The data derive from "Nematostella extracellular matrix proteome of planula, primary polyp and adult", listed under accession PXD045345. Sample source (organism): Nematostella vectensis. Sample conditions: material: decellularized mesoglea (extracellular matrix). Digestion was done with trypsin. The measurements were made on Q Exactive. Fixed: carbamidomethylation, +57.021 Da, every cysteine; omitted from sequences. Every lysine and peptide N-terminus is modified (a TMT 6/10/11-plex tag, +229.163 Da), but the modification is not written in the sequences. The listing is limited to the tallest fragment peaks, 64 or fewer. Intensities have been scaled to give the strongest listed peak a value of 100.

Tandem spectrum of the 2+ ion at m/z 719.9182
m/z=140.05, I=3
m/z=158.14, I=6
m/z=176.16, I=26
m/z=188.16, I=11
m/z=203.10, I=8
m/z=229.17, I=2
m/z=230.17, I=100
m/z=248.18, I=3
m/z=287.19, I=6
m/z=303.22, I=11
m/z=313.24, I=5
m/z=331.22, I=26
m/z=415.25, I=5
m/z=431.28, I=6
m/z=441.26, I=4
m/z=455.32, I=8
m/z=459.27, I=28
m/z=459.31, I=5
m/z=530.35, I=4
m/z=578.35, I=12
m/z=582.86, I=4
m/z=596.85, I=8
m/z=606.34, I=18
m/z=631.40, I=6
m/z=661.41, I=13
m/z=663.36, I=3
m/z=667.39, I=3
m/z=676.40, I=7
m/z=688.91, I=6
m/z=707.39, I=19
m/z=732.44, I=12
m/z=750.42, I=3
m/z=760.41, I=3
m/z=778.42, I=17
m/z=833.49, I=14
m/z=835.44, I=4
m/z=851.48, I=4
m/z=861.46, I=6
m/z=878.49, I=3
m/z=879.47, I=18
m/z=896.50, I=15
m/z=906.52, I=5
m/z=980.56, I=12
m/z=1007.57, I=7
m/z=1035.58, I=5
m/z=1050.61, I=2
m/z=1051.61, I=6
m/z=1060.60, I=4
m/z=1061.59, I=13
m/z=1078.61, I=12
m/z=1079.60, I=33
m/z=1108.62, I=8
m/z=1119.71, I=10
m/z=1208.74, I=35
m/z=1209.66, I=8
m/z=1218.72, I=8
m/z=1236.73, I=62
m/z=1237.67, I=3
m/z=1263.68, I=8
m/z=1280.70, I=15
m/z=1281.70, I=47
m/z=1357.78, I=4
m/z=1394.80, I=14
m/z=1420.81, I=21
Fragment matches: 230.17 [tag ion], 1236.73 [b(7)], 1208.74 [a(7)], 459.27 [b(2)], 331.22 [b(1)], 707.39 [b(4)], 606.34 [b(3)], 879.47 [b(6)], 778.42 [b(5)], 833.49 [y(6)], 661.41 [y(4)], 732.44 [y(5)], 578.35 [a(3)], 980.56 [y(7)], 303.22 [a(1)], 1108.62 [y(8)], 1218.72 [b(7)-H2O], 203.10 [y(2)], 431.28 [a(2)], 631.40 [int. TATK], 861.46 [b(6)-H2O], 441.26 [b(2)-H2O], 530.35 [int. ATK], 851.48 [a(6)], 667.39 [b(8)^2]
Peptide candidates:
1. TQFTATKPS	very high, 99%
Molecular formula: C59[13C]8H109N13[15N]2O19
Calculated mass: 1437.8233 Da
Backbone bonds with an ion: 8 of 8
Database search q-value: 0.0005
From protein: Exosome complex component MTR3 (NEMVEDRAFT_v1g180736, A7RQ94)
Position in protein: 260-268
Taxon: Nematostella vectensis
Neutral mass: 1437.822 Da
Order not shown by the fragments: none